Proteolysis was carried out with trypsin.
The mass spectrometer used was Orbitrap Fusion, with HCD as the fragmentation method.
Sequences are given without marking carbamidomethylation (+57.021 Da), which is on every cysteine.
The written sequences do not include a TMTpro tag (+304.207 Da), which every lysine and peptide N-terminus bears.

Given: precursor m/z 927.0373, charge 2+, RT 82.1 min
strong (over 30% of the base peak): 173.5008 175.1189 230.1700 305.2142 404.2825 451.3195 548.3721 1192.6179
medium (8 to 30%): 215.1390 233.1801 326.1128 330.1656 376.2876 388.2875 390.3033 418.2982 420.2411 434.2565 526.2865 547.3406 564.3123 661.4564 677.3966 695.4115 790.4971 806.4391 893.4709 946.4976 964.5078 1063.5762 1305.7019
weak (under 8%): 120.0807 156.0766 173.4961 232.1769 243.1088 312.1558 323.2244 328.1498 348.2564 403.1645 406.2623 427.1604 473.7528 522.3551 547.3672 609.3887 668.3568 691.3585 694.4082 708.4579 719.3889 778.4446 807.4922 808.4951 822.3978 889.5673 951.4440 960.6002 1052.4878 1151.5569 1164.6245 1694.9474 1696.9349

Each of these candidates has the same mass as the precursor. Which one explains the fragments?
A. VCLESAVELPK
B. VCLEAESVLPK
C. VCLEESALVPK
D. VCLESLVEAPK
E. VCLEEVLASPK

(A)
Matched b and y ions by option: 15 for A, 9 for B, 7 for C, 9 for D and 7 for E.

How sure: 99%
Interpreted peaks: tag ion (305.21), internal LES-H2O (312.16), internal LES (330.17), a1 (376.29), internal CLE (403.16), b1 (404.28), y1 (451.32), y2 (548.37), b2 (564.31), y3 (661.46), b3 (677.40), a4 (778.44), y4 (790.50), b4 (806.44), y5 (889.57), b5 (893.47), b6-H2O (946.50), y6 (960.60), b6 (964.51), b7 (1063.58), a8 (1164.62), b8 (1192.62), b9 (1305.70)